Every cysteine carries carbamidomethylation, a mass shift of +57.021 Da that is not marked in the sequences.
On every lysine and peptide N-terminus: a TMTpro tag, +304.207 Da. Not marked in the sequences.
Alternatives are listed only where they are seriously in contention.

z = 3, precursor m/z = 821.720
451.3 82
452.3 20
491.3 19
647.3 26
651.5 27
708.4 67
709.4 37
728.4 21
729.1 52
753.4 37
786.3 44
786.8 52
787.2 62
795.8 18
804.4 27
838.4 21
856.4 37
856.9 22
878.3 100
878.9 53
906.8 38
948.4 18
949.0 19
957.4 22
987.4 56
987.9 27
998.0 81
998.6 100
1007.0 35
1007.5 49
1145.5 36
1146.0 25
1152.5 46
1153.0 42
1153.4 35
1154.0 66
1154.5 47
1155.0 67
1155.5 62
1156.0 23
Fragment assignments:
- y(3), 451.3
- y(7), 838.4
- y(8), 998.6
- y(14)(2+), 856.4
- y(16)(2+), 987.4
- b(4), 753.4
- b(12)(2+), 856.9
- b(15)(2+), 1007.0
- b(17)(2+), 1145.5
- b(11)-18(2+), 804.4
- b(2) or y(4)-17, 491.3
- y(3) iso1, 452.3
Interpretation: ADFDRWEALGCSGWGFER
Confidence: 0.90
Other contenders: none found
Modifications: only the fixed ones
Elemental formula: C104[13C]7H156N28[15N]2O32S
Calculated monoisotopic mass: 2462.1398 Da
Cleavages seen: 7 of 17
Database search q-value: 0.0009
Order not shown by the fragments: A1-D2, F3-D4, R5-G10, G13-G15, F16-E17

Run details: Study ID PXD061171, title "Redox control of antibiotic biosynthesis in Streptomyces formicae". Species of origin: Streptomyces formicae. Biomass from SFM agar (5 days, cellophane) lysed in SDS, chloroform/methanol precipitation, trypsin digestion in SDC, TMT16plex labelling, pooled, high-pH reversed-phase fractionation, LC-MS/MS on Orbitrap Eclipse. Sample details: material: whole-cell biomass; medium: SFM agar; time: 5 days growth. Enzyme: trypsin. Fragmentation was carried out by CID, with Orbitrap Eclipse as the instrument. The fragment scans are low resolution (about ±0.5 m/z).